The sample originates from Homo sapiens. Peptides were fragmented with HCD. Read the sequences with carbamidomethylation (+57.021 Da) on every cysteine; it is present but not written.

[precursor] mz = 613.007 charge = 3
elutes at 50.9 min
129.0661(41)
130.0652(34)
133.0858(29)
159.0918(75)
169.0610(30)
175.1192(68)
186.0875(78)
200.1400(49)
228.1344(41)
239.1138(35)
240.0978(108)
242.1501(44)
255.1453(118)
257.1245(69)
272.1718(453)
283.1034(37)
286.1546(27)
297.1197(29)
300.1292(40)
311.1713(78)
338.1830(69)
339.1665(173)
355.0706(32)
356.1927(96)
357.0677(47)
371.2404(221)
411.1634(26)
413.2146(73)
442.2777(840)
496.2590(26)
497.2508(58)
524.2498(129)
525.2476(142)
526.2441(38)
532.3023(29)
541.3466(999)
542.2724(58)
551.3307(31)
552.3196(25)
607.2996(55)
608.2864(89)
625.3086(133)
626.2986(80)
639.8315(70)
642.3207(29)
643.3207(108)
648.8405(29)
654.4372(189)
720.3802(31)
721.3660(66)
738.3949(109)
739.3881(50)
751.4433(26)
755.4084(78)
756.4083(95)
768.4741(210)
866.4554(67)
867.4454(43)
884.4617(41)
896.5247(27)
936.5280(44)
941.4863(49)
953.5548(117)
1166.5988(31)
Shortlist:
  QQVWTLQGQNLVAVPR, probability 99%
Modified residues: none; Source protein: Interleukin-36 gamma (IL36G, Q9NZH8); Position in protein: 32-47; Residues the ladder does not order: none
Ions assigned: 159.0918 immonium W | 175.1192 y1+ | 186.0875 internal QG | 200.1400 internal QV-CO | 228.1344 internal QV | 239.1138 b2-H2O+ | 240.0978 b2-NH3+ | 242.1501 internal LQ | 255.1453 y2-NH3+ | 257.1245 b2+ | 272.1718 y2+ | 286.1546 internal VW | 300.1292 internal GQN | 338.1830 b3-H2O+ | 339.1665 b3-NH3+ | 356.1927 b3+ | 371.2404 y3+ | 413.2146 internal GQNL | 442.2777 y4+ | 525.2476 b4-NH3+ | 541.3466 y5+ | 542.2724 b4+ | 625.3086 b5-H2O+ | 626.2986 b5-NH3+ | 643.3207 b5+ | 654.4372 y6+ | 738.3949 b6-H2O+ | 751.4433 y7-NH3+ | 756.4083 b6+ | 768.4741 y7+ | 866.4554 b7-H2O+ | 884.4617 b7+ | 896.5247 y8+ | 936.5280 y9-NH3+ | 941.4863 b8+ | 953.5548 y9+